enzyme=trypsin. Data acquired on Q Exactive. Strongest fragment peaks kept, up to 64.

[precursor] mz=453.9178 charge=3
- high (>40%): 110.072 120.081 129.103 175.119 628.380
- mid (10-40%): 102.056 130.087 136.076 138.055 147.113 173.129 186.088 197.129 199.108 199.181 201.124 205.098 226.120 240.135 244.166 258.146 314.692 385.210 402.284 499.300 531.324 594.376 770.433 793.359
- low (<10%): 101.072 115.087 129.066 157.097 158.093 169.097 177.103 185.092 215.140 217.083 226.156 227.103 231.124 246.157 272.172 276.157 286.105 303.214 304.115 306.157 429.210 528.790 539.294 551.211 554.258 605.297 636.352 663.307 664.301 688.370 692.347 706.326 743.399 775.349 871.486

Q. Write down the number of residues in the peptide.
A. Residue count: 12.

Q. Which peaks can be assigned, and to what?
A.
ion	m/z
y_1 +R	175.119
y_2 +K	303.214
y_3 +V	402.284
y_4 +E	531.324
y_5 +P	628.380
y_5++	314.692
y_6 +D	743.399
y_7 +K	871.486
y_9++ +GQ	528.790
b_2 +FG	205.098
y_1-NH3	158.093
a_2	177.103
GQKD internal	429.210
imm(Q)	101.072
imm(E)	102.056
imm(F)	120.081

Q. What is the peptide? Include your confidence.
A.
1. FGVGQKDPEVKR	99%

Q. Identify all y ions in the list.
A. y1, y2, y3, y4, y5, y6, y7 and y9.

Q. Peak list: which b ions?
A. b2.

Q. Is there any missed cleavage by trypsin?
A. 2, C-terminal to K6 and K11.

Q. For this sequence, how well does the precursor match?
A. Theoretical m/z = 453.9175, thus error = +0.7 ppm.